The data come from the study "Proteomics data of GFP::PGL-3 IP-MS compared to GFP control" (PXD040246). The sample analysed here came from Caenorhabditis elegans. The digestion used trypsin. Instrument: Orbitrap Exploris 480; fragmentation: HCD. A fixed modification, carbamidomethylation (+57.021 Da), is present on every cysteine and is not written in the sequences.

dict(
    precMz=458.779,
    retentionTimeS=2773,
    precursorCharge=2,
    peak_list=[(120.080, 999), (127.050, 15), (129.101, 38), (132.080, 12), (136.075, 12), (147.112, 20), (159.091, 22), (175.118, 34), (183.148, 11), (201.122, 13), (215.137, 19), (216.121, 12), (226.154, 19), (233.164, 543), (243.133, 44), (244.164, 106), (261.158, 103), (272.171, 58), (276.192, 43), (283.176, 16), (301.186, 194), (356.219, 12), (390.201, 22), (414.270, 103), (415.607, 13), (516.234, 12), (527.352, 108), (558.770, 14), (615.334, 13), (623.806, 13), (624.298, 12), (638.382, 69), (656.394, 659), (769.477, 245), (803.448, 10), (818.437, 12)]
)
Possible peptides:
1. FLELLGPK [99%]
Modified residues: none
Elemental formula: C45H73N9O11
Explained intensity: 91%
Bonds covered: 7 of 7
Explained peaks: 120.080 -> imm(F), 129.101 -> y1-H2O, 147.112 -> y1, 215.137 -> LE-CO internal, 226.154 -> y2-H2O, 233.164 -> a2, 243.133 -> LE internal, 244.164 -> y2, 261.158 -> b2, 283.176 -> y3-H2O, 301.186 -> y3, 356.219 -> LEL internal, 390.201 -> b3, 414.270 -> y4, 527.352 -> y5, 638.382 -> y6-H2O, 656.394 -> y6, 769.477 -> y7